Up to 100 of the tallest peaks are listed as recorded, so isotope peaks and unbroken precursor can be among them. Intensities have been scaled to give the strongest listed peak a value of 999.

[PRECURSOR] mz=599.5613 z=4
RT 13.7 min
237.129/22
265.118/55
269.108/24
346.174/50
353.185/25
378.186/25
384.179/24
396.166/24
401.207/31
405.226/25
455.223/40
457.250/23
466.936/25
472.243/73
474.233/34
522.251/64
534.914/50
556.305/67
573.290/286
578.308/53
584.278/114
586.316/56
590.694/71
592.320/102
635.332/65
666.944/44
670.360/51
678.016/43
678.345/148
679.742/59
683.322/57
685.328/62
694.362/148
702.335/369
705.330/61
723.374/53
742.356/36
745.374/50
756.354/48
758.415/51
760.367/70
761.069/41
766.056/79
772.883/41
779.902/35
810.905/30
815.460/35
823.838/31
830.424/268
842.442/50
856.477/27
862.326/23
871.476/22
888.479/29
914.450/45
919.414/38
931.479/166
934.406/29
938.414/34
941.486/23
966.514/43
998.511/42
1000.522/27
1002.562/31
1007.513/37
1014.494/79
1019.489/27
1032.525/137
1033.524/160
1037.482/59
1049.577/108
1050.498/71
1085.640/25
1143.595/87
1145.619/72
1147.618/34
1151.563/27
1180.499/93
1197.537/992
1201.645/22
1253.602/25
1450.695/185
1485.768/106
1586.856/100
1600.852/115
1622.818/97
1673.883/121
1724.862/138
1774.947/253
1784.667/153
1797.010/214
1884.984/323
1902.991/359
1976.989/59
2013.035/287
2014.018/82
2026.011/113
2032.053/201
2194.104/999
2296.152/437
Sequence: VTYEQTSAKELITTKETAPER
Estimated confidence: 0.99
PTMs: none
Molecular formula: C103H171N27O38
Precursor error: -4.9 ppm
Share of listed intensity explained: 40%
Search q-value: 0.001
Protein: Microtubule-associated protein 2 (Map2, P15146)
Location: 997-1017
Neutral mass: 2394.216 Da
Residues the ladder does not order: T2-Y3, E10-L11, P19-R21
Annotated peaks:
ion	m/z
y3	401.21
y4	472.24
y5	573.29
y6	702.34
y7	830.42
y8	931.48
y9	1032.53
y10	1145.62
y12²⁺	694.36
y13²⁺	758.42
y14	1586.86
y15	1673.88
y16	1774.95
y16³⁺	592.32
y17	1902.99
y18	2032.05
y18³⁺	678.02
y20	2296.15
y20³⁺	766.06
y3-NH3	384.18
y4-NH3	455.22
y8-NH3	914.45
y9-H2O	1014.49
y17-H2O	1884.98
y18-H2O²⁺	1007.51
b3-H2O	346.17
b18-H2O	1976.99
y9+i	1033.52

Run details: The sample was prepared from Rattus norvegicus. Recorded for this sample: material: striatal slice releasate; extract: C18 microbead capture. The peptides were measured without protease digestion. Run on timsTOF Pro 2.